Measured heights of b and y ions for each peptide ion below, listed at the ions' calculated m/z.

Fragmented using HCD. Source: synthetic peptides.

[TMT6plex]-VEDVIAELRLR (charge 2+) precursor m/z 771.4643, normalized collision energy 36
175.119	252	y(1)
288.203	147	y(2)
329.239	315	b(1)
444.304	32	y(3)
458.281	252	b(2)
485.314	105	y(8)²⁺
542.827	53	y(9)²⁺
557.388	305	y(4)
573.308	999	b(3)
607.349	116	y(10)²⁺
627.866	252	b(9)²⁺
672.377	337	b(4)
684.408	126	b(10)²⁺
686.431	42	y(5)
785.461	252	b(5)
856.498	210	b(6)
870.552	116	y(7)
969.620	463	y(8)
985.540	400	b(7)
1084.647	147	y(9)
1098.624	74	b(8)
1213.690	210	y(10)
1254.725	74	b(9)

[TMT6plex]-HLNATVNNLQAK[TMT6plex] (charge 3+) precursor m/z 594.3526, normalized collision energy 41
184.118	20	b(1)²⁺
240.660	20	b(2)²⁺
297.682	759	b(3)²⁺
333.200	470	b(4)²⁺
367.229	569	b(1)
376.276	739	y(1)
383.724	190	b(5)²⁺
433.258	70	b(6)²⁺
447.313	999	y(2)
480.313	360	b(2)
490.280	60	b(7)²⁺
547.301	30	b(8)²⁺
575.371	639	y(3)
594.351	470	y(9)²⁺
603.843	20	b(9)²⁺
665.393	350	b(4)
688.456	140	y(4)
766.441	350	b(5)
802.498	70	y(5)
865.509	130	b(6)
916.541	50	y(6)
979.552	100	b(7)
1093.595	60	b(8)

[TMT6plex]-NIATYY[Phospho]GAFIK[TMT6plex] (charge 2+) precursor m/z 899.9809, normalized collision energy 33
344.213	310	b(1)
376.276	999	y(1)
457.297	320	b(2)
489.360	180	y(2)
528.334	290	b(3)
629.382	190	b(4)
636.428	110	y(3)
764.487	130	y(5)
792.445	80	b(5)
1007.516	140	y(6)
1163.534	60	b(8)
1170.580	60	y(7)
1271.627	140	y(8)
1310.602	70	b(9)
1342.665	170	y(9)
1423.686	100	b(10)
1455.749	60	y(10)

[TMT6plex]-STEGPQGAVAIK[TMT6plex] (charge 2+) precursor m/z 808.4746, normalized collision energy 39
317.202	350	b(1)
376.276	999	y(1)
418.250	290	b(2)
489.360	470	y(2)
506.821	20	y(8)²⁺
547.292	689	b(3)
560.397	629	y(3)
604.314	420	b(4)
659.465	290	y(4)
701.367	60	b(5)
730.502	130	y(5)
787.524	280	y(6)
829.425	210	b(6)
886.447	230	b(7)
915.582	40	y(7)
957.484	380	b(8)
1012.635	130	y(8)
1056.552	230	b(9)
1069.657	200	y(9)
1127.589	230	b(10)
1198.699	50	y(10)
1240.673	100	b(11)
1299.747	30	y(11)

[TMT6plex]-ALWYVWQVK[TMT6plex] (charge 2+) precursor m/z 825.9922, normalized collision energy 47
301.207	999	b(1)
376.276	310	y(1)
414.291	789	b(2)
475.344	150	y(2)
600.371	410	b(3)
603.403	60	y(3)
763.434	200	b(4)
789.482	50	y(4)
862.502	60	b(5)
888.550	10	y(5)

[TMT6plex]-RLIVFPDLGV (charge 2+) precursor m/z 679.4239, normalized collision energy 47
118.086	430	y(1)
175.108	559	y(2)
288.192	40	y(3)
386.271	999	b(1)
403.219	10	y(4)
429.792	549	b(5)²⁺
478.318	160	b(6)²⁺
499.355	450	b(2)
500.271	40	y(5)
535.832	869	b(7)²⁺
612.439	769	b(3)
711.508	719	b(4)
858.576	270	b(5)
1070.656	360	b(7)
1183.740	10	b(8)

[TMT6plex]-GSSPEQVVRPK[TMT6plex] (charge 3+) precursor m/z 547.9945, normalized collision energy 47
237.168	40	y(2)²⁺
287.192	110	b(1)
364.753	30	y(4)²⁺
374.224	170	b(2)
376.276	290	y(1)
414.287	20	y(5)²⁺
461.256	779	b(3)
473.328	999	y(2)
478.316	110	y(6)²⁺
542.837	20	y(7)²⁺
585.327	40	b(9)²⁺
591.364	110	y(8)²⁺
629.430	40	y(3)
634.880	40	y(9)²⁺
678.396	30	y(10)²⁺
687.351	410	b(5)
728.498	30	y(4)
815.410	330	b(6)
827.566	40	y(5)
914.478	80	b(7)
955.625	50	y(6)
1013.547	30	b(8)
1084.668	20	y(7)
1181.720	70	y(8)

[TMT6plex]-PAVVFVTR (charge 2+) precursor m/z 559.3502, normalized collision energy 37
175.119	729	y(1)
276.167	90	y(2)
327.223	20	b(1)
375.235	70	y(3)
398.260	300	b(2)
497.328	619	b(3)
522.303	110	y(4)
596.397	999	b(4)
621.372	170	y(5)
720.440	150	y(6)
743.465	869	b(5)
791.477	200	y(7)
842.534	260	b(6)

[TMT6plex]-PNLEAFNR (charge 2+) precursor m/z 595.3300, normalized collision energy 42
175.119	999	y(1)
289.162	140	y(2)
436.230	110	y(3)
441.266	529	b(2)
507.267	609	y(4)
554.350	450	b(3)
636.310	130	y(5)
683.393	959	b(4)
749.394	110	y(6)
754.430	539	b(5)
863.437	70	y(7)
901.498	110	b(6)

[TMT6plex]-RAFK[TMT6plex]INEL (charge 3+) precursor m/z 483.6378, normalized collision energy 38
132.102	999	y(1)
193.639	682	b(1)²⁺
229.158	122	b(2)²⁺
261.145	98	y(2)
302.692	98	b(3)²⁺
375.187	244	y(3)
386.271	414	b(1)
457.308	73	b(2)
481.321	804	b(4)²⁺
537.863	585	b(5)²⁺
594.885	926	b(6)²⁺
604.377	512	b(3)
659.406	390	b(7)²⁺
845.529	122	y(5)
992.598	122	y(6)
1063.635	195	y(7)

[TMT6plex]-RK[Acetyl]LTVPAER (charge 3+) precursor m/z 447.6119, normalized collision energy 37
175.119	749	y(1)
193.639	60	b(1)²⁺
236.629	240	y(4)²⁺
278.692	80	b(2)²⁺
304.162	50	y(2)
335.234	70	b(3)²⁺
375.199	150	y(3)
385.758	200	b(4)²⁺
435.292	190	b(5)²⁺
472.251	999	y(4)
483.819	70	b(6)²⁺
519.337	80	b(7)²⁺
571.320	100	y(5)
583.858	50	b(8)²⁺
672.367	80	y(6)
770.509	50	b(4)
785.452	40	y(7)
869.577	40	b(5)

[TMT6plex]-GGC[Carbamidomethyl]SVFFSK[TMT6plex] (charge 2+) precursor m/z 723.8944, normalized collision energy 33
287.192	380	b(1)
344.213	240	b(2)
376.276	989	y(1)
463.308	909	y(2)
504.244	430	b(3)
591.276	559	b(4)
610.376	779	y(3)
690.344	959	b(5)
757.445	999	y(4)
837.413	629	b(6)
856.513	240	y(5)
943.545	559	y(6)
984.481	390	b(7)
1071.513	160	b(8)
1103.576	80	y(7)
1160.597	130	y(8)

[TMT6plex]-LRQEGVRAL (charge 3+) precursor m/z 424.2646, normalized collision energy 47
132.102	529	y(1)
203.139	140	y(2)
250.181	370	b(2)²⁺
314.211	140	b(3)²⁺
343.254	999	b(1)
359.240	300	y(3)
378.732	649	b(4)²⁺
407.243	819	b(5)²⁺
458.309	140	y(4)
464.770	170	y(8)²⁺
499.355	460	b(2)
515.330	719	y(5)
644.373	230	y(6)
772.431	250	y(7)
813.478	160	b(5)
912.546	100	b(6)

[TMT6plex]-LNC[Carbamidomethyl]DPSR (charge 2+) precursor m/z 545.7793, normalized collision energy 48
175.119	999	y(1)
262.151	100	y(2)
343.254	220	b(1)
359.204	809	y(3)
457.297	170	b(2)
617.328	40	b(3)
732.355	120	b(4)